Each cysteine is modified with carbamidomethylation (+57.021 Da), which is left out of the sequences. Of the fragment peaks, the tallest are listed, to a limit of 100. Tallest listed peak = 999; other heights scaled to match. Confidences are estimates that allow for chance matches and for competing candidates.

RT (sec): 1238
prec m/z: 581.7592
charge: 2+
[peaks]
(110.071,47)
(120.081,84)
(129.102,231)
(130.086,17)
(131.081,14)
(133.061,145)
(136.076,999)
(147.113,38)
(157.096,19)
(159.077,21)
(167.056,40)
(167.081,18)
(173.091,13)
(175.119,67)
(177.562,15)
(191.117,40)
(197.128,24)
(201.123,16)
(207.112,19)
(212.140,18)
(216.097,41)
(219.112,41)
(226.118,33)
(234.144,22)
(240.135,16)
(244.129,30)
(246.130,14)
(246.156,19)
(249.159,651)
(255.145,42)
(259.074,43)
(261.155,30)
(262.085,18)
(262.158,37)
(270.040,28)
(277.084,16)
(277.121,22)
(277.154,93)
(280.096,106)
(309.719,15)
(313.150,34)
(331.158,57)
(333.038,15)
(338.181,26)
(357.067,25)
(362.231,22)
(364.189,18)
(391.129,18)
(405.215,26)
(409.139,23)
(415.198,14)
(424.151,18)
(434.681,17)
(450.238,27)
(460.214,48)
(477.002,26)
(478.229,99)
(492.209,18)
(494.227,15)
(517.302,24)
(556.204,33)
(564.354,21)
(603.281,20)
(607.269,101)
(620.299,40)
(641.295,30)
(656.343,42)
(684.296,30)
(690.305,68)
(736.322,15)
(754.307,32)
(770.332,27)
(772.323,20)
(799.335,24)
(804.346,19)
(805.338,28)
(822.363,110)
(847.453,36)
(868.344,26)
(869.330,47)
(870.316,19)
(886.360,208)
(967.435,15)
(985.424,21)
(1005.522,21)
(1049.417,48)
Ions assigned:
| m/z | ion |
|---|---|
| 133.061 | y1 |
| 280.096 | y2 |
| 409.139 | y3 |
| 556.204 | y4 |
| 684.296 | y5 |
| 799.335 | y6 |
| 886.360 | y7 |
| 1049.417 | y8 |
| 277.154 | b2 |
| 364.189 | b3 |
| 216.097 | y2-CH4SO |
| 262.085 | y2-H2O |
| 391.129 | y3-H2O |
| 492.209 | y4-CH4SO |
| 620.299 | y5-CH4SO |
| 822.363 | y7-CH4SO |
| 868.344 | y7-H2O |
| 869.330 | y7-NH3 |
| 434.681 | y7-H2O++ |
| 985.424 | y8-CH4SO |
| 249.159 | a2 |
| 244.129 | int. DK |
| 259.074 | int. EM[Oxidation]-H2O |
| 277.084 | int. EM[Oxidation] |
| 277.121 | int. FE |
| 313.150 | int. SDK-H2O |
| 331.158 | int. SDK |
| 405.215 | int. KFE |
| 424.151 | int. FEM[Oxidation] |
| 478.229 | int. SDKF |
| 494.227 | int. YSDK |
| 120.081 | F immonium |
| 136.076 | Y immonium |
First choice: LYSDKFEM[Oxidation]N, probability 99%
Elemental formula: C51H75N11O18S
Mass error: +2.3 ppm
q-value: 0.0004
Termini: one end was not made by the enzyme

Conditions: Digest: trypsin. Recorded with HCD fragmentation (instrument: Q Exactive).